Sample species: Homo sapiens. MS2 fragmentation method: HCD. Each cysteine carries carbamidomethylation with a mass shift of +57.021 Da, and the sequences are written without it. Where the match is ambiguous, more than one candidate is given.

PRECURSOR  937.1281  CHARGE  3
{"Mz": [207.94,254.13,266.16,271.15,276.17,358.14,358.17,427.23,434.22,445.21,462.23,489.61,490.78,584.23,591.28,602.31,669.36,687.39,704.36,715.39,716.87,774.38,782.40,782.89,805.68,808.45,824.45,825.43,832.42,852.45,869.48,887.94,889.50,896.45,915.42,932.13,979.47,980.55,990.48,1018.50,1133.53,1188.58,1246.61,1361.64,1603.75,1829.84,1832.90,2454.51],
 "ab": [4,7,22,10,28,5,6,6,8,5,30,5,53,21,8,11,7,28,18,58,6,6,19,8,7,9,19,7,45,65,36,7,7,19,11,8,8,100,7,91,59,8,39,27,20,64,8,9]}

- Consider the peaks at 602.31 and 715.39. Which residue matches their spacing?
  The spacing of 113.08 matches leucine or isoleucine (L/I), whose residue mass is 113.08.

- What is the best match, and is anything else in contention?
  {"NRYPALHKPENQDIDWGALEGETR": "99%"}

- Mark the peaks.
  254.13: b2-NH3; 266.16: int(HK); 271.15: b2; 276.17: y2; 358.14: int(NQD); 434.22: b3; 445.21: y4-NH3; 462.23: y4; 490.78: b8++; 584.23: int(PENQD); 591.28: y5; 602.31: b5; 687.39: a6; 704.36: y6; 715.39: b6; 782.40: b13++; 824.45: a7; 832.42: y8; 852.45: b7; 887.94: b15-NH3++; 896.45: b15++; 915.42: y16++; 979.47: y17++; 980.55: b8; 1018.50: y9; 1133.53: y10; 1188.58: y21++; 1246.61: y11; 1361.64: y12; 1603.75: y14; 1829.84: y16

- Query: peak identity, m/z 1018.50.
  The m/z 1018.50 peak is y9, meaning the last 9 residues (WGALEGETR), charge 1+.

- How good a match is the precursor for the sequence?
  Since the calculated m/z is 937.1266, the error works out to +1.6 ppm.

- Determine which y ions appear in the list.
  y2, y4, y5, y6, y8, y9, y10, y11, y12, y14, y16, y17 and y21.

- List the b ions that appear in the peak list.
  b2, b3, b5, b6, b7, b8, b13 and b15.